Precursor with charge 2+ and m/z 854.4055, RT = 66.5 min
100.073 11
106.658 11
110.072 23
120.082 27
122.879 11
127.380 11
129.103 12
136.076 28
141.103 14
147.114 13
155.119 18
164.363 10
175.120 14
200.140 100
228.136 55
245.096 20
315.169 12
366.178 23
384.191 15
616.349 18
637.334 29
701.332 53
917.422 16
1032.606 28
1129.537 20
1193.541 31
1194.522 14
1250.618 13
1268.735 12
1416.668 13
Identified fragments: imm F at 120.082, y1-H2O at 129.103, imm Y at 136.076, y1 at 147.114, a2 at 200.140, b2 at 228.136, PM(ox) internal at 245.096, b3 at 315.169, b4-H2O at 384.191, y5 at 701.332, y7 at 917.422, y9-CH4SO at 1129.537, y9 at 1193.541
Top candidate: NISSIFESEPM(ox)YFK
Certainty: 90%
Molecular formula: C78H114N16O25S; Share of listed intensity explained: 60%; Bonds covered: 6 of 13; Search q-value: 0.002; Protein match: Folic acid synthesis protein FOL1 (FOL1, P53848)

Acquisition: The specimen is from Saccharomyces cerevisiae. Conditions of this sample: material: mitochondria; genotype: fmp40 deletion; method: Orbitrap Exploris 480, DDA positive mode. Proteins were digested with trypsin. The fragmentation method was HCD.